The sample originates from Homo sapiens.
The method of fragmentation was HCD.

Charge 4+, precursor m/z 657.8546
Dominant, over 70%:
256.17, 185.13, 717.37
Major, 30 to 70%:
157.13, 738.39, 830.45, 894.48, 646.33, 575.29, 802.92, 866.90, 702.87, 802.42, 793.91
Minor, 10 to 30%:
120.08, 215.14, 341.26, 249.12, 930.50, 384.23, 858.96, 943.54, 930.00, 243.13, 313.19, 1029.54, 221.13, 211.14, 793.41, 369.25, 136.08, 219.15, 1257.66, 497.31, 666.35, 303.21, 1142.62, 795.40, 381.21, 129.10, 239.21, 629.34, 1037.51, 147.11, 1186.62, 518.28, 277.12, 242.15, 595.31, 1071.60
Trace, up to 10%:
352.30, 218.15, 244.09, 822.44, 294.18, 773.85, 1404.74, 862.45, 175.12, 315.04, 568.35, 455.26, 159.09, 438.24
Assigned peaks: {"147.11": "y1", "218.15": "y2", "381.21": "y3", "518.28": "y4", "575.29": "y5", "646.33": "y6", "717.37": "y7", "830.45": "y8", "943.54": "y9", "1071.60": "y10", "1186.62": "y11", "1257.66": "y12", "629.34": "y12++", "1404.74": "y13", "702.87": "y13++", "738.39": "y14++", "802.42": "y15++", "858.96": "y16++", "894.48": "y17++", "930.00": "y18++", "129.10": "y1-H2O", "793.41": "y15-H2O++", "793.91": "y15-NH3++", "157.13": "int(IA-CO)", "185.13": "int(IA)", "242.15": "int(LQ)", "244.09": "int(DQ)", "256.17": "int(IAA)", "313.19": "int(ALQ)", "369.25": "int(IAAL)", "384.23": "int(AALQ)", "120.08": "Imm-F", "136.08": "Imm-Y", "802.92": "y15++ isotope", "930.50": "y18++ isotope"}
Putative IDs:
  (carb)-VQEEKIAALQAFADQLIAAGHYAK: good, 90%
Mods: carbamylation on the N-terminus
Molecular formula: C118H186N32O36
Explained intensity: 72%
Backbone bonds with an ion: 18 of 23
Taxon: Homo sapiens
Measured neutral mass: 2627.389 Da
Order not fixed by the main ion series: V1-I6